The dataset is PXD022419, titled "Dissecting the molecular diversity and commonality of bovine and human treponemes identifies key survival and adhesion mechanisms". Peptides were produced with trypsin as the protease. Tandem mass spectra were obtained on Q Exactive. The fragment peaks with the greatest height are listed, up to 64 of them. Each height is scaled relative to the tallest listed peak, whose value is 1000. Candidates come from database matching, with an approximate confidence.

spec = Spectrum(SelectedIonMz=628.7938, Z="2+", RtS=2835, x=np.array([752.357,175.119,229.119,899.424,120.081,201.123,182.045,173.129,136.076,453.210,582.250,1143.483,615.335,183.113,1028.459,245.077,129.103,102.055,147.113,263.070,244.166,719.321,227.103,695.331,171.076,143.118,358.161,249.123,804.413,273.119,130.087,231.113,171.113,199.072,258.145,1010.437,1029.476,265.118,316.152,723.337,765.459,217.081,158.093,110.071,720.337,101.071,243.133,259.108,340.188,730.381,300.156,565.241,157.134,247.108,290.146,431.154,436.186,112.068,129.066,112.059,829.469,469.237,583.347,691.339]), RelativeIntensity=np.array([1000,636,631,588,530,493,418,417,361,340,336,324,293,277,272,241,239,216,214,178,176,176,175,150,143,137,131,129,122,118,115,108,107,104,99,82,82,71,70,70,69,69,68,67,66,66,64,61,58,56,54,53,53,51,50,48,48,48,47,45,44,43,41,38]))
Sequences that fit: {"LDEFGIEYDR": 0.99}
Mods: none
Chemical formula: C56H81N13O20
Explained intensity: 60%
Cleavages seen: 9 of 9
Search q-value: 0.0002
Protein: M20/M25/M40 family peptidase (TPE_0674, S5ZST7)
Location: 42-51
Observed mass: 1255.573 Da
Stretches of unproven order: none
Annotated peaks: 752.357 y6, 175.119 y1, 229.119 b2, 899.424 y7, 120.081 imm. F, 201.123 a2, 136.076 imm. Y, 453.210 y3, 582.250 y4, 1143.483 y9, 1028.459 y8, 245.077 int DE, 102.055 imm. E, 695.331 y5, 143.118 int GI-CO, 358.161 b3, 273.119 y2-NH3, 171.113 int GI, 217.081 int DE-CO, 158.093 y1-NH3, 243.133 int IE, 300.156 int GIE, 290.146 y2, 436.186 y3-NH3